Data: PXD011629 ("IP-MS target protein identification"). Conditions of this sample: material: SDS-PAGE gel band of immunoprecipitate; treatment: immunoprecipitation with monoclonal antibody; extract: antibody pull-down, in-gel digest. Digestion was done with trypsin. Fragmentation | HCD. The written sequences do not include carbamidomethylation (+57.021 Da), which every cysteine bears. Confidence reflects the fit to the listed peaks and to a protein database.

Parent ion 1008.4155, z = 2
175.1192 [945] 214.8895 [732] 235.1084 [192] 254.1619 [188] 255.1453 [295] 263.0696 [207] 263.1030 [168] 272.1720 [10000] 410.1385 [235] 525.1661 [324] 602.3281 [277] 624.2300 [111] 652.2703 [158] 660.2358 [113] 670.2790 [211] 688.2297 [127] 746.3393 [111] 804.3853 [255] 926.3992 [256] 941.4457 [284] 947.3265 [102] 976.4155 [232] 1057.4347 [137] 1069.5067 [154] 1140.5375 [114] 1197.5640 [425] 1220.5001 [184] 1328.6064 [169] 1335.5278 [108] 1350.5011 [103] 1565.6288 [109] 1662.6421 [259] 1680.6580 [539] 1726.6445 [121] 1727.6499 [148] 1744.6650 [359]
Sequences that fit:
1. DFM[Oxidation]DYMGAQHSDSKDPR (99%)
Chemical formula: C83H122N24O31S2 | Precursor mass error: +0.8 ppm | Source protein: Ribosomal oxygenase 1 (RIOX1, Q9H6W3) | Organism: Homo sapiens | Neutral mass: 2014.816 Da
Peak labels:
  175.1192 y1
  235.1084 a2
  254.1619 y2-18
  255.1453 y2-17
  263.0696 internal M[Oxidation]D
  263.1030 b2
  272.1720 y2
  410.1385 b3
  525.1661 b4
  602.3281 y5
  624.2300 b5-64
  660.2358 a5
  688.2297 b5
  746.3393 y13^2
  804.3853 y7
  941.4457 y8
  947.3265 b8
  976.4155 precursor-64^2
  1069.5067 y9
  1140.5375 y10
  1197.5640 y11
  1328.6064 y12
  1350.5011 b12-64
  1565.6288 b14-64
  1680.6580 b15-64
  1726.6445 b15-18
  1727.6499 b15-17
  1744.6650 b15